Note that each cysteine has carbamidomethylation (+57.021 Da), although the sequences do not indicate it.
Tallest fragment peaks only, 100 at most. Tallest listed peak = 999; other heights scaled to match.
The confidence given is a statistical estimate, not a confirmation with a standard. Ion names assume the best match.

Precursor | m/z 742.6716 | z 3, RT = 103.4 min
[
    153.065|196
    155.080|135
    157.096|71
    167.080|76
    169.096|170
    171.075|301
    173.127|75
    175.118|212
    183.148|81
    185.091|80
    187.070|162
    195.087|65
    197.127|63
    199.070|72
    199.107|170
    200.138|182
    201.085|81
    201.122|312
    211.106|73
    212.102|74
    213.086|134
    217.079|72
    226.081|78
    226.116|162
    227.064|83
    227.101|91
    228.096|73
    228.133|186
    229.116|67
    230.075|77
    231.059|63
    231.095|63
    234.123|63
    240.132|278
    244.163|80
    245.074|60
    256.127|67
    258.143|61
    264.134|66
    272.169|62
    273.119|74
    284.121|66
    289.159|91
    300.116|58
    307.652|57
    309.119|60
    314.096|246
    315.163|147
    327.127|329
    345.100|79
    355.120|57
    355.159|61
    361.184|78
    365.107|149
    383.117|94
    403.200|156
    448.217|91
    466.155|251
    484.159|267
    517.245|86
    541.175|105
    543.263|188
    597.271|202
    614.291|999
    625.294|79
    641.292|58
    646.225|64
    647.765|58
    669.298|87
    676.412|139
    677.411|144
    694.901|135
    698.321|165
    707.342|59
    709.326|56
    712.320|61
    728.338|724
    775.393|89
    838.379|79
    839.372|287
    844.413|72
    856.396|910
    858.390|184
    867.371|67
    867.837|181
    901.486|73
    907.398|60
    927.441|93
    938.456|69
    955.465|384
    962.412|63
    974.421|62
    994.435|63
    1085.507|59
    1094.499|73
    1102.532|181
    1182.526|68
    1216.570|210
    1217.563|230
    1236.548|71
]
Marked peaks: none
Best match: no peptide assigned

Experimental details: Species in the dataset: Macaca mulatta and Rattus norvegicus. Sample conditions: material: dorsolateral prefrontal cortex; time: 7 years of age; age group: young; extract: heat-stable fraction, TiO2 phosphopeptide enrichment. The protease here was trypsin. The mass spectrometer was Q Exactive.